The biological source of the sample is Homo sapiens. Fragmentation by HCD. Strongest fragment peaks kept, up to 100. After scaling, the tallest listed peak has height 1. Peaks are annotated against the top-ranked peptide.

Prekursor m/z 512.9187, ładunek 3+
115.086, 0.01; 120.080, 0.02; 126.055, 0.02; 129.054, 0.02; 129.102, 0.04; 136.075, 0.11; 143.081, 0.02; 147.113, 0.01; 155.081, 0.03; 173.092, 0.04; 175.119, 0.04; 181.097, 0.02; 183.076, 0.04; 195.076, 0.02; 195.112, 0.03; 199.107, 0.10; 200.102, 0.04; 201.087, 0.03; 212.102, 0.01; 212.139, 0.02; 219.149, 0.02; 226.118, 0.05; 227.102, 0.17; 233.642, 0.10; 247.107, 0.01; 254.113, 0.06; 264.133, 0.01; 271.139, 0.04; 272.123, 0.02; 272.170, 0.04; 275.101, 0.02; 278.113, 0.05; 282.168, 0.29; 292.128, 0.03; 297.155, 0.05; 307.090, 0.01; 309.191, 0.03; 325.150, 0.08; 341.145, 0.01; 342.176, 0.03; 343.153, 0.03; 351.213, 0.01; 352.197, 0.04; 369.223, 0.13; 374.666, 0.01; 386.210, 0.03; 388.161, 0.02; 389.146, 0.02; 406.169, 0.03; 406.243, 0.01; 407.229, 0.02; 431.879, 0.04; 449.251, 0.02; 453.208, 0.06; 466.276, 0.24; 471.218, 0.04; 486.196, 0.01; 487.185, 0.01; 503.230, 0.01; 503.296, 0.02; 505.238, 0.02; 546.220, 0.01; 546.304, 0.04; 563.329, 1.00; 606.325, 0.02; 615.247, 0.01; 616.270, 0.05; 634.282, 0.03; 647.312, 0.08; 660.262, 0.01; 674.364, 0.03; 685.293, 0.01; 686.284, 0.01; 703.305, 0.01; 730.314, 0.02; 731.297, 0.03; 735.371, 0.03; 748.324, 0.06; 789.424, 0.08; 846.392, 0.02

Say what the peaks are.
| m/z | ion |
|---|---|
| 175.12 | y1 +R |
| 272.17 | y2 +P |
| 369.22 | y3 +P |
| 466.28 | y4 +P |
| 233.64 | y4^2+ |
| 563.33 | y5 +P |
| 282.17 | y5^2+ |
| 789.42 | y7 +PE |
| 201.09 | b2 +EA |
| 272.12 | b3 +A |
| 471.22 | b5 +AQ |
| 634.28 | b6 +Y |
| 748.32 | b7 +N |
| 351.21 | y3-H2O |
| 352.20 | y3-NH3 |
| 449.25 | y4-NH3 |
| 546.30 | y5-NH3 |
| 674.36 | y6-H2O |
| 386.21 | y7-H2O^2+ |
| 183.08 | b2-H2O |
| 254.11 | b3-H2O |
| 325.15 | b4-H2O |
| 453.21 | b5-H2O |
| 616.27 | b6-H2O |
| 730.31 | b7-H2O |
| 731.30 | b7-NH3 |
| 173.09 | a2 |
| 115.09 | int AA-CO |
| 143.08 | int AA |
| 195.11 | int PP |
| 199.11 | int PE-CO |
| 200.10 | int AQ |
| 212.10 | int NP |
| 227.10 | int PE |
| 264.13 | int QY-CO |
| 271.14 | int AAQ |
| 278.11 | int YN |
| 292.13 | int QY |
| 341.15 | int NPE |
| 342.18 | int AAAQ |
| 406.17 | int QYN |
| 136.08 | imm. Y |

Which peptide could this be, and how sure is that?
1. EAAAQYNPEPPPPR (prob. 0.99)

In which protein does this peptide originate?
Calpain small subunit 1 (CAPNS1, P04632), residues 71 to 84.